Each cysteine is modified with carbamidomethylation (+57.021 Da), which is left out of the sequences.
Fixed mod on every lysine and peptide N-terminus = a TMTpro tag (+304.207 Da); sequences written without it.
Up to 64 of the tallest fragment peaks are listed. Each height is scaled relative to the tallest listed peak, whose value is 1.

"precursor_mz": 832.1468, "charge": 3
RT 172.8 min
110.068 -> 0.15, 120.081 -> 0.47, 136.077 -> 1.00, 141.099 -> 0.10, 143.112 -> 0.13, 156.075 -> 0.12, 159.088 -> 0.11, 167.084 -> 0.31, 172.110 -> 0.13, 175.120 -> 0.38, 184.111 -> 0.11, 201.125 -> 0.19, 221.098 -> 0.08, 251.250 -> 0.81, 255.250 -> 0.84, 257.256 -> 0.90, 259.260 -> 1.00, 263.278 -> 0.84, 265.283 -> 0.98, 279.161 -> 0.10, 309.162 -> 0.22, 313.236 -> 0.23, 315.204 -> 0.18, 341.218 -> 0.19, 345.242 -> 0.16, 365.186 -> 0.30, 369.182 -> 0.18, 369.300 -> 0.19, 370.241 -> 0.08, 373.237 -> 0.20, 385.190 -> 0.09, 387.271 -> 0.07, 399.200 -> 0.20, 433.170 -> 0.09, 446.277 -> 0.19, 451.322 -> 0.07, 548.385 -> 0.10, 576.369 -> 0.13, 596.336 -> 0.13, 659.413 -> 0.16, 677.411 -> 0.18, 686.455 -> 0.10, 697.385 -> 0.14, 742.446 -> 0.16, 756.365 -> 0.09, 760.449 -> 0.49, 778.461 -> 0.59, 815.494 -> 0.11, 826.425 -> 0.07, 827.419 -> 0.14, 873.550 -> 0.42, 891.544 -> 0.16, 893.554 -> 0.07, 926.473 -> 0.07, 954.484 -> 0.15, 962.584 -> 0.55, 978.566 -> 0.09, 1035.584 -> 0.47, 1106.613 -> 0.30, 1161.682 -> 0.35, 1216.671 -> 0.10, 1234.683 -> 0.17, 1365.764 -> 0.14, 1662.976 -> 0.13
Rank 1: TGLTTLAQAVQAGYEVTVLVR (firm)
Molecular formula: C105[13C]7H189N27[15N]2O34
Explained intensity: 34%
Backbone bonds with an ion: 14 of 20
Taxon: Cricetulus griseus
Observed mass: 2493.419 Da
Fragment annotation: 136.077 imm. Y, 175.120 y1+, 370.241 y3-NH3+, 387.271 y3+, 576.369 b3+, 659.413 b4-H2O+, 677.411 b4+, 686.455 y6+, 760.449 b5-H2O+, 778.461 b5+, 815.494 y7+, 873.550 b6-H2O+, 891.544 b6+, 962.584 b7+, 978.566 y8+, 1035.584 y9+, 1106.613 y10+, 1161.682 b9+, 1216.671 y11-H2O+, 1234.683 y11+

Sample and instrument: Sample: Cricetulus griseus. The sample: run type: fraction series; strain: CHO-K1 GS; material: cells; extract: tryptic peptides, high pH reversed-phase fraction; fraction: fraction 4. Proteolysis was carried out with trypsin. MS instrument: timsTOF Pro.